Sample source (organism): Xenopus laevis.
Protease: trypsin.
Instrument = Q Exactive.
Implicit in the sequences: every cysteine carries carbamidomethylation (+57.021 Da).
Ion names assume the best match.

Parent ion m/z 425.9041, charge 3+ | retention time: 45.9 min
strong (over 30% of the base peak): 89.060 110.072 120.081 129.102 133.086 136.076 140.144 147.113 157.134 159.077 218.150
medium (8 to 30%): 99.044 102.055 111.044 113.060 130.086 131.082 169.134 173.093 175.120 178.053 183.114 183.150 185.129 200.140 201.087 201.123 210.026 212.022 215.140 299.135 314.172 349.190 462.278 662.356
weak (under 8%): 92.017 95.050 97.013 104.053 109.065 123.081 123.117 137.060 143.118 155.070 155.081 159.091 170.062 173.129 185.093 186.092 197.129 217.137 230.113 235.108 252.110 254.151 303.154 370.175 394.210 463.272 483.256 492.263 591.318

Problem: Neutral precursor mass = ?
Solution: The expression (m/z − 1.00728) × 3 evaluates to 1274.690 Da.

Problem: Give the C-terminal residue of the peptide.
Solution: K (lysine).

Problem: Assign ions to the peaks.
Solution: 147.113 is y1 | 218.150 is y2 | 349.190 is y3 | 462.278 is y4 | 591.318 is y5 | 662.356 is y6 | 185.129 is b2 | 129.102 is y1-H2O | 130.086 is y1-NH3 | 200.140 is y2-H2O | 201.123 is y2-NH3 | 483.256 is b6-H2O | 157.134 is a2 | 230.113 is int. TGA | 314.172 is int. LAE | 102.055 is immonium E | 104.053 is immonium M

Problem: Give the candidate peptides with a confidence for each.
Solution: AITGASLAEIMAK
P(correct): 0.99